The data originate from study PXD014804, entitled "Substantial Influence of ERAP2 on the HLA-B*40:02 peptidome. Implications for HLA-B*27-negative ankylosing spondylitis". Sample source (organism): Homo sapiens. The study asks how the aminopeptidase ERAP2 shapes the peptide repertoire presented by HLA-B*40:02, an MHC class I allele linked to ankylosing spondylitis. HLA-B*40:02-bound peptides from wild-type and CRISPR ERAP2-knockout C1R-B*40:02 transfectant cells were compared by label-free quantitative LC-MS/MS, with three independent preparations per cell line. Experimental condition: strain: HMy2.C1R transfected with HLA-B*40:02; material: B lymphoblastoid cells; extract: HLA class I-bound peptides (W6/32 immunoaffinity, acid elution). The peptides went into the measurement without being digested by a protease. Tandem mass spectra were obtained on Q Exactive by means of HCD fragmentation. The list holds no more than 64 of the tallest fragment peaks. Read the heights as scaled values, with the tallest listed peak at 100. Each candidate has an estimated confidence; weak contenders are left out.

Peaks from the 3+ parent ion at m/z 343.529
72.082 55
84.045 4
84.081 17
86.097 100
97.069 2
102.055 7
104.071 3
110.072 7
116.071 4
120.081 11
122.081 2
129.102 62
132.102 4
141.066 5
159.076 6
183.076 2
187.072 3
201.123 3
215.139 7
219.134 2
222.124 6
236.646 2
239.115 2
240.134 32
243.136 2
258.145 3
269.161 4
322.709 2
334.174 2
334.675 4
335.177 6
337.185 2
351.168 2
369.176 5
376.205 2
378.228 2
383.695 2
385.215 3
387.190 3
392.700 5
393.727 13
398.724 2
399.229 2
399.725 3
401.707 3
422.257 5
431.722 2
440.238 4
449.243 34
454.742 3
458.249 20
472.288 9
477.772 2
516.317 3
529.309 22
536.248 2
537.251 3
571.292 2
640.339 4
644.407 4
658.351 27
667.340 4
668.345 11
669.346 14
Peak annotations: y1 +L 132.10; y2 +S 219.13; y4 +PR 472.29; y4²⁺ 236.65; y5 +G 529.31; y6 +E 658.35; y7²⁺ +K 393.73; y8²⁺ +E 458.25; b2 +LE 243.14; b8²⁺ 449.24; y2-H2O 201.12; y6-H2O 640.34; y7-NH3²⁺ 385.22; b8-H2O²⁺ 440.24; a2 215.14; int. EG-CO 159.08; int. EG 187.07; int. EK-H2O 240.13; int. EK 258.15; int. EKE-H2O 369.18; int. EKE 387.19; immonium E-H2O 84.05; immonium K-NH3 84.08; immonium L/I 86.10; immonium E 102.06
Candidates, best first:
1) LEKEGPRSL	99%
Modified residues: none
Elemental formula: C44H77N13O15
Cleavages seen: 7 of 8
Protein match: Solute carrier family 25 member 36 (SLC25A36, Q96CQ1)
Measured neutral mass: 1027.565 Da